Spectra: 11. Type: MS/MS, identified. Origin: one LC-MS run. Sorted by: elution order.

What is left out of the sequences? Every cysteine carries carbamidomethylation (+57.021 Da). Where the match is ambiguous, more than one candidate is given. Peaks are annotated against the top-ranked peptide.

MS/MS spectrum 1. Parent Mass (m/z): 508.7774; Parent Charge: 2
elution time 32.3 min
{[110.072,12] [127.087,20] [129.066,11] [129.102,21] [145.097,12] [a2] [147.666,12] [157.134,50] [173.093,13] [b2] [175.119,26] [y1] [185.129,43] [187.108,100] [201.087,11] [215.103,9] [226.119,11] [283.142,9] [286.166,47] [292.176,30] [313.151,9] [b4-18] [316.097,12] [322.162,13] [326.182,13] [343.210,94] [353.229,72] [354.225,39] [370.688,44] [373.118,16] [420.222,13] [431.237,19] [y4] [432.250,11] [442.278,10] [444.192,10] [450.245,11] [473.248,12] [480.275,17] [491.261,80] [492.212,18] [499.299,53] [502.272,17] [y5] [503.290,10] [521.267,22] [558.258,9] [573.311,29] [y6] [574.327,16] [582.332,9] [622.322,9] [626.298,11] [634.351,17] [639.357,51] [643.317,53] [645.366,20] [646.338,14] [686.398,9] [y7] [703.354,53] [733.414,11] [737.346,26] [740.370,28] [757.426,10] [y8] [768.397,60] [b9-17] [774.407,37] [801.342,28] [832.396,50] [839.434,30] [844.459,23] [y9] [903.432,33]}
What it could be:
  TASALAAQAGR - 90%
Modified residues: none
Chemical formula: C41H73N15O15
Intensity explained: 14%
Precursor neutral mass: 1015.540 Da
Another precursor seems to contribute: IAEGM(+15.99)GVPAR, charge 2, m/z 508.76; its peaks: b2 185.129, y3 343.210, y4 442.278, y5 499.299, y6 646.338, y7 703.354, y8 832.396, y9 903.432

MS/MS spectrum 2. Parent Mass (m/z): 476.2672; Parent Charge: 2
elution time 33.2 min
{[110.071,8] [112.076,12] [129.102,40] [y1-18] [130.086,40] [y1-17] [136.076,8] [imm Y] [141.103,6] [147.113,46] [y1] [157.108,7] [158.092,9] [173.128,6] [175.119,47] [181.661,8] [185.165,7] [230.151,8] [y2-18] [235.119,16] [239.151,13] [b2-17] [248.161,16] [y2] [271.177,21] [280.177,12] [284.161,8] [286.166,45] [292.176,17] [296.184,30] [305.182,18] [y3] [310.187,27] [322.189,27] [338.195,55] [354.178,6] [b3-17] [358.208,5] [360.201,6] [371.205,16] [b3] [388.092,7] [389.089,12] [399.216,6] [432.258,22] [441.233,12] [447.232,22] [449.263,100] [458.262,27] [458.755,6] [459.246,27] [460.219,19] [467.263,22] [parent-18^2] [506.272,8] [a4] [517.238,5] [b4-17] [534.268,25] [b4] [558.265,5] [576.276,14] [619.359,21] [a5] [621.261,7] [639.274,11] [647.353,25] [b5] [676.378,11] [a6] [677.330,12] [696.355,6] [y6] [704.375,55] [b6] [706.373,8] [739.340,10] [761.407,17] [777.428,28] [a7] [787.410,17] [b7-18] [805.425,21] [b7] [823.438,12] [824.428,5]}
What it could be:
  VRDYLGTK - 99%
Modified residues: none
Chemical formula: C42H70N12O13
Intensity explained: 38%
Precursor neutral mass: 950.520 Da
Another precursor seems to contribute: HPTTDSLTESANR, charge 3, m/z 476.90; its peaks: y1 175.119, b2 235.119, y3 360.201, y4 447.232, y5 576.276, b6 639.274

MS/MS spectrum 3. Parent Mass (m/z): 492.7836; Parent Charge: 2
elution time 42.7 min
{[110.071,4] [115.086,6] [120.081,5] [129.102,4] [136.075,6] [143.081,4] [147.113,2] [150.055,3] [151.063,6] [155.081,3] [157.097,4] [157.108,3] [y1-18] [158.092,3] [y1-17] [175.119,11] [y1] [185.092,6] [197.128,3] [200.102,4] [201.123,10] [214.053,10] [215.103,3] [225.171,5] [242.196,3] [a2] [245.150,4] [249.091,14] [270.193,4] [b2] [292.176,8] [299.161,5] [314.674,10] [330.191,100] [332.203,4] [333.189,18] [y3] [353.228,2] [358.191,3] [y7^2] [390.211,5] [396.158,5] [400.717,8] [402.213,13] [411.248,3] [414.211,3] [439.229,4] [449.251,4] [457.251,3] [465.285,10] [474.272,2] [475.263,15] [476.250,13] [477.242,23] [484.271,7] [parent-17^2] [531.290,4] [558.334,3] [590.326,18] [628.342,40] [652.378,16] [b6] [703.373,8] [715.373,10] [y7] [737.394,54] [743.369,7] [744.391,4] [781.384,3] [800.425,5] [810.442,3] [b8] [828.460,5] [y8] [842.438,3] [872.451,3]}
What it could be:
  RIPGIDTGR - 90%
Modified residues: none
Chemical formula: C41H73N15O13
Intensity explained: 15%
Precursor neutral mass: 983.553 Da
Another precursor seems to contribute: TM(+15.99)FISGASR, charge 2, m/z 493.24; its peaks: b2 249.091, y4 390.211, b3 396.158, y5 477.242, y6 590.326, y7 737.394

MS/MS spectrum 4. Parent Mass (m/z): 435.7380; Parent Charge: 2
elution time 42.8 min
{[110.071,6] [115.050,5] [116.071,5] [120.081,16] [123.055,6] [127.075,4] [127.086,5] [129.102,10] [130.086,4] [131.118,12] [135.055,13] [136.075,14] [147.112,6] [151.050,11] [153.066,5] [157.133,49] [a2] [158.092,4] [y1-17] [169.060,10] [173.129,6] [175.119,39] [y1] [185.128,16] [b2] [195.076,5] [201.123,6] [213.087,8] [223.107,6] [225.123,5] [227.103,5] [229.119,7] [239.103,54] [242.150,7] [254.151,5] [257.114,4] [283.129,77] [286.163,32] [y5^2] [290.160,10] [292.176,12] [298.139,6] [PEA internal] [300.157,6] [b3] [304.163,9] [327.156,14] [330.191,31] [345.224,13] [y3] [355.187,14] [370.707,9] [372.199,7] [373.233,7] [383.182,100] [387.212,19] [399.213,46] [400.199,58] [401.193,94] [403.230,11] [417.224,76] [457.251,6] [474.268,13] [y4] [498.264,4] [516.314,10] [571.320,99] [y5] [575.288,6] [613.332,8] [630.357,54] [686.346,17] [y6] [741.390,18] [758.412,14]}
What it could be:
  ALDPEAVR - 99%
Modified residues: none
Chemical formula: C37H63N11O13
Intensity explained: 23%
Precursor neutral mass: 869.461 Da

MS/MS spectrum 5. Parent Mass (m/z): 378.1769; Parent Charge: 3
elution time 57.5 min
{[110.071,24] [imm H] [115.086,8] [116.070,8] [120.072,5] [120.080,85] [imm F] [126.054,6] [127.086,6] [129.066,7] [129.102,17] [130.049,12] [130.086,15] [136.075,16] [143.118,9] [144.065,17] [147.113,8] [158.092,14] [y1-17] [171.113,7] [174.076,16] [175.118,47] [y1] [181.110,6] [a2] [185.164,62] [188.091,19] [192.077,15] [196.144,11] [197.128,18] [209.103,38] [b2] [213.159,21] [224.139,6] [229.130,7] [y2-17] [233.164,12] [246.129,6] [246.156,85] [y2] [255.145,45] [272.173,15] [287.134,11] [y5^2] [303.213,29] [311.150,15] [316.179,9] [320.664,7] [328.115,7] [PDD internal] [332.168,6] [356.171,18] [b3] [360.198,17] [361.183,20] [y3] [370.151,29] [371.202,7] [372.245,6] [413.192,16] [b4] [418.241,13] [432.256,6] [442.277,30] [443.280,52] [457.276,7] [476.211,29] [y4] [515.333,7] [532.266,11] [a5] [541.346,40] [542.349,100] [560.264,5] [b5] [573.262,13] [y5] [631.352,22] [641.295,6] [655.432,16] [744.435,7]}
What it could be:
  AHFGFPDDAR - 99%
Modified residues: none
Chemical formula: C51H69N15O15
Intensity explained: 35%
Precursor neutral mass: 1131.509 Da

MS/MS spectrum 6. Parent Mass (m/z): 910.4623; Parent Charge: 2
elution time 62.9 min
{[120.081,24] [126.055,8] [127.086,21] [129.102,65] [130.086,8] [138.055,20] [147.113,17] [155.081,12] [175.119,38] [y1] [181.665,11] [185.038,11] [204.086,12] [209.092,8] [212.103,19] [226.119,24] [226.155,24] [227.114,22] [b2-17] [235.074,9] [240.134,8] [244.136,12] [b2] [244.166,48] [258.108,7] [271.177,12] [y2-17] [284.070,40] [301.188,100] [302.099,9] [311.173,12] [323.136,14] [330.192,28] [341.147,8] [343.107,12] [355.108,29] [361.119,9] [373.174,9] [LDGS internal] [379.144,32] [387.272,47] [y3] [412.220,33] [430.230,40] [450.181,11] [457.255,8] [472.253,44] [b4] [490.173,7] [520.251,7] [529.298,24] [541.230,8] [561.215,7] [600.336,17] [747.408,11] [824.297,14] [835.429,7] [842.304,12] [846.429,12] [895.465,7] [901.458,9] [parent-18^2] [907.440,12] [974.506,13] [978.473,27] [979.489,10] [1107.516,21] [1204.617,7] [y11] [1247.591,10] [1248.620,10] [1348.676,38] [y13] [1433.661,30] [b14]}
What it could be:
  SRLDGSTEQSTVGDVLR - 90%
Modified residues: none
Chemical formula: C73H126N24O30
Intensity explained: 22%
Precursor neutral mass: 1818.910 Da

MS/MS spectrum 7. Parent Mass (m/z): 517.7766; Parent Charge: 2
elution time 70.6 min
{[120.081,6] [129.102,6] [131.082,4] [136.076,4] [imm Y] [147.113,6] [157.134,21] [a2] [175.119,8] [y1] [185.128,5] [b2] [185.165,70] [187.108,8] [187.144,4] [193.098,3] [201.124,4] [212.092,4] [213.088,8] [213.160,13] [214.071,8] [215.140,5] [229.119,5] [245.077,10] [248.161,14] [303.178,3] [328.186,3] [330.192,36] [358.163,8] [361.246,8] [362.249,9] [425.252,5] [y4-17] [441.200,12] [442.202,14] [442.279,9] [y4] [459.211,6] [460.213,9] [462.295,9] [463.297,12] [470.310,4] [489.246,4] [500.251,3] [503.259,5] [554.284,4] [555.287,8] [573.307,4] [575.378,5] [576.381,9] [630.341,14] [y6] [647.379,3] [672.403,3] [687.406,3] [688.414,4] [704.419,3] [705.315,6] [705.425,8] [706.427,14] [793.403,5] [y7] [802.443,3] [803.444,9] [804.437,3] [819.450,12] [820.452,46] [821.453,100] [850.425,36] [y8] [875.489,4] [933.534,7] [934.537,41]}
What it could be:
  AIGYGMPGIR - 99%
Modified residues: none
Chemical formula: C46H75N13O12S
Intensity explained: 15%
Precursor neutral mass: 1033.539 Da
Another precursor seems to contribute: VLDELTLTK, charge 2, m/z 516.30; its peaks: y1 147.113, b2 213.160, y2 248.161, b3 328.186, y3 361.246, y4 462.295, y5 575.378, y6 704.419, y7 819.450

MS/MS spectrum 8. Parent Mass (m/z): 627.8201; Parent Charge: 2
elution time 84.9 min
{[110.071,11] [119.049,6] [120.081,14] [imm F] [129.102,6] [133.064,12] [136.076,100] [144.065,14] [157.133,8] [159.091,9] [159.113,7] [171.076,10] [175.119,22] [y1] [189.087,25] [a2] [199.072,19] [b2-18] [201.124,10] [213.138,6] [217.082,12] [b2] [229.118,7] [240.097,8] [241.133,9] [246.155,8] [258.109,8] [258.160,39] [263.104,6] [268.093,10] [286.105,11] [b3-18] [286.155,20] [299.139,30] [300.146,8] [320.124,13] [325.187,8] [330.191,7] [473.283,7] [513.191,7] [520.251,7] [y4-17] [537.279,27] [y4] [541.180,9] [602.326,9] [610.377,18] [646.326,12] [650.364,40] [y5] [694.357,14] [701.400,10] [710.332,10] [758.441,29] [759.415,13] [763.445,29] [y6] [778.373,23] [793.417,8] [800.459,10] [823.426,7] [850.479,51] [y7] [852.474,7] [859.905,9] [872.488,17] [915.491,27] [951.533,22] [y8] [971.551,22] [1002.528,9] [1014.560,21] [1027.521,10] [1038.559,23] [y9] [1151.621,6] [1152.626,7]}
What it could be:
  DTSTSLLNFTR - 99%
Modified residues: none
Chemical formula: C53H87N15O20
Intensity explained: 30%
Precursor neutral mass: 1253.626 Da
Another precursor seems to contribute: YYGGCEHVDVVENLAR, charge 3, m/z 627.62; its peaks: y2 246.155, y4 473.283, y5 602.326, y6 701.400, y7 800.459, y8 915.491, y9 1014.560, y10 1151.621

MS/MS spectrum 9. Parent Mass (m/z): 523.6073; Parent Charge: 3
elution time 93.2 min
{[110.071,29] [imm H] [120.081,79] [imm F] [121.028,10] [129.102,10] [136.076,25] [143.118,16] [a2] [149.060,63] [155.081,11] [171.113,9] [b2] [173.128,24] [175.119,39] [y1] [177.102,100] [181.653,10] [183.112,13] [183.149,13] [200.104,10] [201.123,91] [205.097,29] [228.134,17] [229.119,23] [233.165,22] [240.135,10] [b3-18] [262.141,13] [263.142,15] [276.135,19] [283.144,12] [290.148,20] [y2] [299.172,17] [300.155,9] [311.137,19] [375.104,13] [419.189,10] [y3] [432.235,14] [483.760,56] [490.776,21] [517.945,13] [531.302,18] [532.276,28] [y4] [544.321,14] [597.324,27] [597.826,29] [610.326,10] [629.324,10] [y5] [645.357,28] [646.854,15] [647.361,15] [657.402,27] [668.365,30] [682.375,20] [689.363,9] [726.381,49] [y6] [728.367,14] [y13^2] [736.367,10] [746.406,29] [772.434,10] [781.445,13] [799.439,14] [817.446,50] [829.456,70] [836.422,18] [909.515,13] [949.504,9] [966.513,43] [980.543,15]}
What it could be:
  IGSLFSTHPPIEDR - 99%
Modified residues: none
Chemical formula: C70H109N19O22
Intensity explained: 20%
Precursor neutral mass: 1567.800 Da
Another precursor seems to contribute: GFAVGAVHGDLGQLAR, charge 3, m/z 523.28; its peaks: b2 205.097, b3 276.135, y5 544.321, y6 657.402, y7 772.434, y8 829.456, y9 966.513

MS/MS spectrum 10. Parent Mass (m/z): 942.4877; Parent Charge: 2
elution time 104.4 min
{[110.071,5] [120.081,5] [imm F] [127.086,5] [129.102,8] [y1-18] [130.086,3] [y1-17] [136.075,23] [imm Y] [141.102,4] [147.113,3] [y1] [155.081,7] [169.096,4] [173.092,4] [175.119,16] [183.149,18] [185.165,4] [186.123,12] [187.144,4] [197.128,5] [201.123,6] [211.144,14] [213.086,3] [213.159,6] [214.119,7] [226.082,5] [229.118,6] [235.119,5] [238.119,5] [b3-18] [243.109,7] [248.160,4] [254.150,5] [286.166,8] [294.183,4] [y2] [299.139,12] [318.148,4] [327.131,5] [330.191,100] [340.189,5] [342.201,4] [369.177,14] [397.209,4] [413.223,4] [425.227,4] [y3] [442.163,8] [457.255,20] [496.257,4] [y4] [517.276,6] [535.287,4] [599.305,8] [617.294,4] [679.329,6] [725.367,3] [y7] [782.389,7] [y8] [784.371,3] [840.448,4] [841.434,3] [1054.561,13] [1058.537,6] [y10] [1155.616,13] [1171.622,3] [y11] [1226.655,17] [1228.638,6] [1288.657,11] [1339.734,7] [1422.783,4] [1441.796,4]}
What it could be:
  GTPLEGSAIYLGGTAAMFK - 90%
Modified residues: none
Chemical formula: C85H134N20O26S
Intensity explained: 15%
Precursor neutral mass: 1882.961 Da

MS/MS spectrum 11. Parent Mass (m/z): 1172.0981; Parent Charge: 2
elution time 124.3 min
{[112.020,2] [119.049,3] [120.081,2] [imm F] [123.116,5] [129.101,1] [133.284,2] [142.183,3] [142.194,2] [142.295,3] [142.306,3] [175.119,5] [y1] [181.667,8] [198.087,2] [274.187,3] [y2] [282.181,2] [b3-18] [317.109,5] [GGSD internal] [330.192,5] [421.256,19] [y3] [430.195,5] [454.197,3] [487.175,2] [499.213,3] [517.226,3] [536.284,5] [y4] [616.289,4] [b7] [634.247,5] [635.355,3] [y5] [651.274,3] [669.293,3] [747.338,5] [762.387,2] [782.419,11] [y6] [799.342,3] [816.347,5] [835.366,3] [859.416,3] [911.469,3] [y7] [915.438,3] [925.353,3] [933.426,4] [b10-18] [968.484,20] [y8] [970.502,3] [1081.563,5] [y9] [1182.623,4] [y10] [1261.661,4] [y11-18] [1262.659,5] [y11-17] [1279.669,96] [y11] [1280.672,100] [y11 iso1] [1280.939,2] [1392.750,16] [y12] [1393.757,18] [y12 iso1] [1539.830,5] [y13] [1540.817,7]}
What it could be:
  VSIGGSDSTFLPTLGEFVDFVR - 99%
Modified residues: none
Chemical formula: C107H163N25O34
Intensity explained: 77%
Precursor neutral mass: 2342.182 Da

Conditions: The sample was taken from Mycobacterium tuberculosis H37Rv. Proteins were cut into peptides with trypsin. These spectra were measured on Orbitrap Eclipse.